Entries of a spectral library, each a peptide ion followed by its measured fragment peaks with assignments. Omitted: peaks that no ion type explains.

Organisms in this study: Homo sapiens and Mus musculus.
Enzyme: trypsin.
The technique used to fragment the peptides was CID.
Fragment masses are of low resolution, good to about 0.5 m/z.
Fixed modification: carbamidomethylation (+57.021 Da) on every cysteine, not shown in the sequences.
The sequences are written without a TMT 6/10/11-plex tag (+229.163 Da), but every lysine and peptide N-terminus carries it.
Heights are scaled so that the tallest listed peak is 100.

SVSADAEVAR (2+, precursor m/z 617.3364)
175.2	2	y1
229.0	3	y2-NH3
317.1	10	b1
345.2	19	y3
388.3	4	a2
416.1	9	b2
417.3	2	b2 isotope
503.2	5	b3
528.2	5	y5-NH3
545.1	100	y5
546.1	38	y5 isotope
574.1	4	b4
608.5	24	prec-H2O++
660.2	5	y6
689.2	96	b5
731.3	3	y7
760.1	7	b6
761.2	2	b6 isotope
818.2	10	y8
819.2	3	y8 isotope
889.4	40	b7
917.4	6	y9
918.4	2	y9 isotope
988.3	9	b8
989.1	5	b8 isotope
1059.4	10	b9
1060.3	5	b9 isotope
Estimated confidence: 99%

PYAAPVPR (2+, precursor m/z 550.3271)
175.1	7	y1
255.1	36	y2-NH3
272.1	16	y2
462.1	13	a2
468.2	33	y4
469.3	3	y4 isotope
490.3	28	b2
491.4	2	b2 isotope
539.1	26	y5
539.9	4	y5 isotope
541.4	25	prec-H2O++
561.2	31	b3
562.2	3	b3 isotope
610.3	30	y6
611.4	2	y6 isotope
632.3	60	b4
633.3	12	b4 isotope
729.4	14	b5
773.3	17	y7
828.4	100	b6
829.6	35	b6 isotope
925.4	3	b7
Estimated confidence: 99%